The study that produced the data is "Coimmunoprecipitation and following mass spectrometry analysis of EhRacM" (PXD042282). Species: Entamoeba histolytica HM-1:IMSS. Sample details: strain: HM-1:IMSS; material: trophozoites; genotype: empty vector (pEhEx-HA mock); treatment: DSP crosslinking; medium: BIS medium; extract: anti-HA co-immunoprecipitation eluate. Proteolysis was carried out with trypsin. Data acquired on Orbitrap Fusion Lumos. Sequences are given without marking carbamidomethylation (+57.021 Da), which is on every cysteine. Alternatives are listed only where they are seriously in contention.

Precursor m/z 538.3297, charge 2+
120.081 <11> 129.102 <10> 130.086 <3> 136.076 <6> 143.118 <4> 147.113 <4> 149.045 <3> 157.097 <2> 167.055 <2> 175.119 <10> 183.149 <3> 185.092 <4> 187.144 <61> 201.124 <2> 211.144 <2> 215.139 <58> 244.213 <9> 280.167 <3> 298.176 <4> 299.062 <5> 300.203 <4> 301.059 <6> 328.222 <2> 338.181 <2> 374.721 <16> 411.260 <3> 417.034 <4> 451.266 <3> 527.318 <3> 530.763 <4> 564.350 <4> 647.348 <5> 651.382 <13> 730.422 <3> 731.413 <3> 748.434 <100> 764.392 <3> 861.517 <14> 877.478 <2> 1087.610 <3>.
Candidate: TLIPSLLYR
How sure: very strong
Mods: none; Formula: C51H86N12O13; Theoretical neutral mass: 1074.6437 Da; Precursor mass error: +1.0 ppm; Bonds covered: 7 of 8; Source protein: Uncharacterized protein (EHI_008400, C4M0L6); Location: 67-75; Stretches of unproven order: T1-L2
Fragment matches: 175.119: y1+; 338.181: y2+; 451.266: y3+; 564.350: y4+; 651.382: y5+; 748.434: y6+; 374.721: y6++; 861.517: y7+; 215.139: b2+; 328.222: b3+; 730.422: y6-H2O+; 731.413: y6-NH3+; 187.144: a2+; 157.097: int PS-CO; 183.149: int IP-CO; 185.092: int PS; 201.124: int SL; 211.144: int IP; 280.167: int IPS-H2O; 298.176: int IPS; 411.260: int LIPS; 136.076: imm. Y
Probable co-eluting peptide: VADKIPIINNFLEK [z=3] - 147.113: y1+; 527.318: b5+; 764.392: y6+; 877.478: y7+; 1087.610: y9+